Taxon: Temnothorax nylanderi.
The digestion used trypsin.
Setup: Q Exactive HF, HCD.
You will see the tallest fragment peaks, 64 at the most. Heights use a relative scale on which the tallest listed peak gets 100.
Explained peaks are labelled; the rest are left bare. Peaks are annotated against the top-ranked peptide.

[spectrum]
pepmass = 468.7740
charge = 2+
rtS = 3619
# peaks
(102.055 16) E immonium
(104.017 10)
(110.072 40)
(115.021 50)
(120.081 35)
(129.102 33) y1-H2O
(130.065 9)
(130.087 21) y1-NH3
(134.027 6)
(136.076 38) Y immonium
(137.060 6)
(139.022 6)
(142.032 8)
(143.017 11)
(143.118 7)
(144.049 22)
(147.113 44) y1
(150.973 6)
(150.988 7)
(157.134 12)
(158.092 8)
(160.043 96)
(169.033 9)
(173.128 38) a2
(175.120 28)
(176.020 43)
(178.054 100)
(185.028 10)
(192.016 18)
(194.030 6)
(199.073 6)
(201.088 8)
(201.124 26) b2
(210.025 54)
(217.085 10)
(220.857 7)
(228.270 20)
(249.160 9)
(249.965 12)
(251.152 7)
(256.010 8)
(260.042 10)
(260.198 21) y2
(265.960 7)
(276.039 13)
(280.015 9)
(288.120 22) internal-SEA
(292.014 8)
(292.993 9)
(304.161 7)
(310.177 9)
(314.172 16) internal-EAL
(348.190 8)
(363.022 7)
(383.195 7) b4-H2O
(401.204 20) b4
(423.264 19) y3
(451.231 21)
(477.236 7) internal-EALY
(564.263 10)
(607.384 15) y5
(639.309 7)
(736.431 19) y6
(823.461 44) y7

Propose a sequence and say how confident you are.
1. LSEALYIK: confident

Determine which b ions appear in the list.
b2 and b4.

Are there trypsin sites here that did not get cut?
Missed cleavages: none.